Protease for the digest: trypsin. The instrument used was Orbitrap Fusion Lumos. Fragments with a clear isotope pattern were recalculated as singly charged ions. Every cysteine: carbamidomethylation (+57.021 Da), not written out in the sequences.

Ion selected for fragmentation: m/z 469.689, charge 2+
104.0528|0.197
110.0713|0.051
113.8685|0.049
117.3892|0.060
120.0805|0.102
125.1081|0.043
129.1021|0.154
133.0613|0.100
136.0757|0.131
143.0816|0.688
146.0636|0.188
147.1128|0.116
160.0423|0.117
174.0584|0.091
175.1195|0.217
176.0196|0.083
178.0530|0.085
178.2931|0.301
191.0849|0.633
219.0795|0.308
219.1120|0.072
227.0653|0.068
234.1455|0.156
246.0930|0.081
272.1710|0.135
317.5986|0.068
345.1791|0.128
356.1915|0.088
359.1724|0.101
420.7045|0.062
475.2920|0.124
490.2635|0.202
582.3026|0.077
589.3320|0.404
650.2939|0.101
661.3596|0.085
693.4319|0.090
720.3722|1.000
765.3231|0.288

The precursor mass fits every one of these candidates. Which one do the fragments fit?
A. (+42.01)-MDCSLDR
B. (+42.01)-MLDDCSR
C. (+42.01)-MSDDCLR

A.

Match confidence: fairly confident
Assigned peaks: 175.1195 -> y1, 490.2635 -> y4, 650.2939 -> y5, 765.3231 -> y6, 174.0584 -> b1, 146.0636 -> a1, 104.0528 -> immonium M